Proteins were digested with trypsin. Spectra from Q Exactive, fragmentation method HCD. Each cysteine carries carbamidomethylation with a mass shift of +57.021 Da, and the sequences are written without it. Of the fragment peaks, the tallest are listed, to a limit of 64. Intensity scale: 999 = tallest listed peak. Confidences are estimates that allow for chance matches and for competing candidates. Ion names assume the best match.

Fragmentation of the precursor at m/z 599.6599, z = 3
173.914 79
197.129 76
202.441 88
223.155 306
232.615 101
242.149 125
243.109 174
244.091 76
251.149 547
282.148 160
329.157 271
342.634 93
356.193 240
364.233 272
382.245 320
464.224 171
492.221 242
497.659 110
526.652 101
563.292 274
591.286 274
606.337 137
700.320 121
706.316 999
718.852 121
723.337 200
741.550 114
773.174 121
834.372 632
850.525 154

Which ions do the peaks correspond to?
223.155: internal LH-CO, 242.149: internal QL, 243.109: internal NQ, 244.091: internal DQ, 251.149: internal LH, 329.157: b3, 356.193: internal QLN, 364.233: y3-H2O, 382.245: y3, 464.224: a4, 492.221: b4, 563.292: a5, 591.286: b5, 706.316: b6, 834.372: b7

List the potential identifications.
GRDYVDQLNQILHIL
Assignment confidence: almost certain
Not ruled out: none close

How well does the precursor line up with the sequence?
Using the theoretical m/z of 599.6600, one obtains an error of -0.1 ppm.

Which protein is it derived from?
Mitogen-activated protein kinase (MMYC01_205938, A0A175W2Y7), residues 231 to 245.

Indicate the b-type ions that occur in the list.
b3, b4, b5, b6 and b7.